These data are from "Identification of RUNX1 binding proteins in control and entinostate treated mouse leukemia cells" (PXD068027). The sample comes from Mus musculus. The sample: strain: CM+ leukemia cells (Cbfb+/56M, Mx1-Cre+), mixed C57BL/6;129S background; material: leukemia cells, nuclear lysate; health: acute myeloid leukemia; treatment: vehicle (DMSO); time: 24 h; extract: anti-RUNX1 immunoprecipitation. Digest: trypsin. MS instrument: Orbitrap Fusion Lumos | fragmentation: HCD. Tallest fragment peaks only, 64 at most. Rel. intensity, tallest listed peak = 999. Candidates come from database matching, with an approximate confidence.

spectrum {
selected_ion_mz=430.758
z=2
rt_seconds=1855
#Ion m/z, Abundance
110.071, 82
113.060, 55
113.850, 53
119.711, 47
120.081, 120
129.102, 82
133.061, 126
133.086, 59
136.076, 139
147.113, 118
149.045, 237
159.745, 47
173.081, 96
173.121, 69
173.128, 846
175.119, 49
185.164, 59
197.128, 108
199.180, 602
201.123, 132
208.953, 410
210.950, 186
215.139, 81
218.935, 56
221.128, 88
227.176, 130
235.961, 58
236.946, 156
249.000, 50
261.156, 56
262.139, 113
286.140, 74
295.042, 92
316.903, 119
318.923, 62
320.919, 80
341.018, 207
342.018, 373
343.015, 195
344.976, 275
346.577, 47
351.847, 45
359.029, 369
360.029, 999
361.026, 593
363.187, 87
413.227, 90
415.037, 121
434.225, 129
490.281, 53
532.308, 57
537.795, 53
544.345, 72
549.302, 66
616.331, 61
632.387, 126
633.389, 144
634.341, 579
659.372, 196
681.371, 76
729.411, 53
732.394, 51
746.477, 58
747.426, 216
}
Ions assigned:
147.11 → y1
262.14 → y2
363.19 → y3
434.23 → y4
634.34 → y6
747.43 → y7
227.18 → b2
129.10 → y1-H2O
616.33 → y6-H2O
729.41 → y7-H2O
199.18 → a2
Top hit: ILSLATDK (confidence 98%)
Modifications: none
Elemental formula: C38H69N9O13
Calculated monoisotopic mass: 859.5015 Da
Share of listed intensity explained: 21%
Backbone bonds with an ion: 6 of 7
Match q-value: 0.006
Protein match: Fanconi anemia group I protein homolog (Fanci, Q8K368)
Residues: 5-12
Precursor neutral mass: 859.501 Da
Order not fixed by the main ion series: S3-L4